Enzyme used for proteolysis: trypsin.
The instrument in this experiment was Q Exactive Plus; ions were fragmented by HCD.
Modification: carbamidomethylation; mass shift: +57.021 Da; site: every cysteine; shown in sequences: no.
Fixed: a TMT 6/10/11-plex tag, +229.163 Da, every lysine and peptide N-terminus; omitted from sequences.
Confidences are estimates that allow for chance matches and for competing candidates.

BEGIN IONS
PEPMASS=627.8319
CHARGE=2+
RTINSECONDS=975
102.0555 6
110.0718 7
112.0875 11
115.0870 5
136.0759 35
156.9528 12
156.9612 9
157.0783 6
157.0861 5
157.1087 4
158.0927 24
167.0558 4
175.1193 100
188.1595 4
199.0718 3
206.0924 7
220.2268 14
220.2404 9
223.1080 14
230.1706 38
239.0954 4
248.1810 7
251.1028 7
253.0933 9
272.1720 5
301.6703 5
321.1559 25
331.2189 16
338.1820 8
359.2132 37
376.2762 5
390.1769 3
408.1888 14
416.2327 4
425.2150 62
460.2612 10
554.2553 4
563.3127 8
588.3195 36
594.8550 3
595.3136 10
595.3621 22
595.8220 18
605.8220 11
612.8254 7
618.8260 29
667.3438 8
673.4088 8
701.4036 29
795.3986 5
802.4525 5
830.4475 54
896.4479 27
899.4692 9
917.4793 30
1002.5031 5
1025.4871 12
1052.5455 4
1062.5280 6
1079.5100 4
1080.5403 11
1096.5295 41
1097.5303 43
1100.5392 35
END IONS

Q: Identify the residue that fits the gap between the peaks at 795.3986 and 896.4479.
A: Observed 101.0493, residue mass 101.0477, matched to threonine (T).

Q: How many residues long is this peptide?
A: The peptide is 8 residues long.

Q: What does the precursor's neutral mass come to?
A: It comes to 1253.649 Da, via (m/z − 1.00728) × 2.

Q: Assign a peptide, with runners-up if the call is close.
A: ETQIESYR, probability 99%

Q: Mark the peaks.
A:
- y1, 175.1193
- y3, 425.2150
- b5, 830.4475
- tag ion, 230.1706
- b1, 359.2132
- b3, 588.3195
- imm Y, 136.0759
- b6, 917.4793
- precursor-H2O++, 618.8260
- b4, 701.4036
- y7, 896.4479
- y2-NH3, 321.1559
- y1-NH3, 158.0927
- a1, 331.2189
- y3-NH3, 408.1888
- int SY-CO, 223.1080
- imm R-NH3, 112.0875
- b7, 1080.5403
- b2, 460.2612
- b6-H2O, 899.4692
- y5, 667.3438
- y2, 338.1820
- a4, 673.4088
- int SY, 251.1028
- imm E, 102.0555
- b7-H2O, 1062.5280
- y6, 795.3986
- a5, 802.4525
- y1-H2O, 157.1087
- y4, 554.2553
- a7, 1052.5455

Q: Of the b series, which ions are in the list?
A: b1, b2, b3, b4, b5, b6 and b7.

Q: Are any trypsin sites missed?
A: No missed sites.

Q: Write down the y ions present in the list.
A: y1, y2, y3, y4, y5, y6 and y7.